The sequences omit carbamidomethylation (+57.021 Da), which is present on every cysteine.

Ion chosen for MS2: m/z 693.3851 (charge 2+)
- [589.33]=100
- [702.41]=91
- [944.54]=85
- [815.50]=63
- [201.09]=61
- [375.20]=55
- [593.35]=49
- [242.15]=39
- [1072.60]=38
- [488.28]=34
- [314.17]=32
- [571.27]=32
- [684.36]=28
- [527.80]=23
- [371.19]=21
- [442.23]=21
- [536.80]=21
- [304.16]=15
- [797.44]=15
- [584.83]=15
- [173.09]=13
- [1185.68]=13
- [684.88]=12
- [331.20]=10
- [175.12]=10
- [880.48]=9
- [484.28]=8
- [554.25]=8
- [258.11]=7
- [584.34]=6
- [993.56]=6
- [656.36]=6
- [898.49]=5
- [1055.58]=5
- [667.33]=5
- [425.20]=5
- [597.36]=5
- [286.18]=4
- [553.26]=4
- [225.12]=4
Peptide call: AELQELLTIAER (99%)
Elemental formula: C60H104N16O21
Theoretical neutral mass: 1384.7562 Da
Mass error: -0.4 ppm
Explained intensity: 97%
Bond coverage: 10 of 11
Measured neutral mass: 1384.756 Da
Order taken from the database: A1-E2
Fragment annotation:
- [589.33]=100 y5
- [702.41]=91 y6
- [944.54]=85 y8
- [815.50]=63 y7
- [201.09]=61 b2
- [375.20]=55 y3
- [593.35]=49 y10 2+
- [242.15]=39 LQ internal
- [1072.60]=38 y9
- [488.28]=34 y4
- [314.17]=32 b3
- [571.27]=32 b5
- [684.36]=28 b6
- [527.80]=23 y9-H2O 2+
- [371.19]=21 ELQ internal
- [442.23]=21 b4
- [536.80]=21 y9 2+
- [304.16]=15 y2
- [797.44]=15 b7
- [584.83]=15 y10-NH3 2+
- [173.09]=13 a2
- [1185.68]=13 y10
- [684.88]=12 n/a
- [331.20]=10 n/a
- [175.12]=10 y1
- [880.48]=9 b8-H2O
- [484.28]=8 LQEL internal
- [554.25]=8 b5-NH3
- [258.11]=7 QE internal
- [584.34]=6 y10-H2O 2+
- [993.56]=6 b9-H2O
- [656.36]=6 a6
- [898.49]=5 b8
- [1055.58]=5 y9-NH3
- [667.33]=5 b6-NH3
- [425.20]=5 b4-NH3
- [597.36]=5 n/a
- [286.18]=4 a3
- [553.26]=4 b5-H2O
- [225.12]=4 n/a

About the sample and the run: Conditions of this sample: run type: standard. The technique used to fragment the peptides was HCD. Source: synthetic peptides.